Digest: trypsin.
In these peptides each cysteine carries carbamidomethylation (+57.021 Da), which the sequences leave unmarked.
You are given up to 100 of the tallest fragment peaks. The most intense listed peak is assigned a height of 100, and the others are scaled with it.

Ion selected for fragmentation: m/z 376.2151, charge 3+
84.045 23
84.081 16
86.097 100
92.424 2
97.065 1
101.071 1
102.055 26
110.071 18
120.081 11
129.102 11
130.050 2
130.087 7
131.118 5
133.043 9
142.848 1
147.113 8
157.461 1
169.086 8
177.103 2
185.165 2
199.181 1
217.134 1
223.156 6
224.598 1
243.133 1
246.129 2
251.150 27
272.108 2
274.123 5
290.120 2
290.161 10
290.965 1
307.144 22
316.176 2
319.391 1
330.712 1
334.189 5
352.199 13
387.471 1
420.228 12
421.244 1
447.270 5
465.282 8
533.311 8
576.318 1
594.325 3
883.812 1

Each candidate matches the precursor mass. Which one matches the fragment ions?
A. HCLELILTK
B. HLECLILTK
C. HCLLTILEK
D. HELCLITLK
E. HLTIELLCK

Best fit: E
Matched fragment ions of the b and y series: 1 for A, 2 for B, 1 for C, 1 for D and 8 for E.

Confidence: almost certain, 99%
Matched peaks: imm L/I at 86.097; b2 at 251.150; imm E at 102.055; imm E-H2O at 84.045; y2 at 307.144; imm H at 110.071; imm K-NH3 at 84.081; b3 at 352.199; y3 at 420.228; y1-H2O at 129.102; imm C(cam) at 133.043; y4 at 533.311; y1 at 147.113; b4 at 465.282; y1-NH3 at 130.087; a2 at 223.156; b3-H2O at 334.189; b4-H2O at 447.270; internal LC at 274.123; b5 at 594.325; y2-NH3 at 290.120; internal LC-CO at 246.129; b5-H2O at 576.318; internal IE at 243.133